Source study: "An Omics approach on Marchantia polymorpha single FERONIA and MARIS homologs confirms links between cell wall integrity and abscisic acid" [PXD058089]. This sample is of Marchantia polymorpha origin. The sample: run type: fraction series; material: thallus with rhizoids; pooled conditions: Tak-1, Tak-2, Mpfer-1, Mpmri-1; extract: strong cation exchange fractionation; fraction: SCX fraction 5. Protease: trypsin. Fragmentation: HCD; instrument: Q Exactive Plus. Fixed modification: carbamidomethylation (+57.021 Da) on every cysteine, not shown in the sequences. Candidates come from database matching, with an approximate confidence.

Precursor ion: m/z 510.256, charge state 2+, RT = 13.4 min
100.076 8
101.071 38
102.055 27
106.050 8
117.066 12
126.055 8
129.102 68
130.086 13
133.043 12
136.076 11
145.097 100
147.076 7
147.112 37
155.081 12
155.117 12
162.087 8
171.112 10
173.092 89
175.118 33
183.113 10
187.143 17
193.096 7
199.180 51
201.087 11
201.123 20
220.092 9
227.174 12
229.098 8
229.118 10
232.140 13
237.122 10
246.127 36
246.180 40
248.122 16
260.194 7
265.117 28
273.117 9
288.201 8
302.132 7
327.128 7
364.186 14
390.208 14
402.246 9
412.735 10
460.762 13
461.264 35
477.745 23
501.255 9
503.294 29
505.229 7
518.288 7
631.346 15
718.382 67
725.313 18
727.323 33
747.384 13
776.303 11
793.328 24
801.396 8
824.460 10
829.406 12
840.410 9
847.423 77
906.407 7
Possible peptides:
  TAESQTNLR: 90%
Modified residues: none
Calculated mass: 1018.5043 Da
Cleavages seen: 7 of 8
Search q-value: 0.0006
Observed mass: 1018.497 Da
Identified fragments: 145.097 = a_2; 173.092 = b_2; 847.423 = y_7; 718.382 = y_6; 101.071 = Imm-Q; 175.118 = y_1; 503.294 = y_4; 102.055 = Imm-E; 631.346 = y_5; 829.406 = y_7-H2O; 155.081 = b_2-H2O; 501.255 = precursor-H2O(2+); 402.246 = y_3; 288.201 = y_2; 302.132 = b_3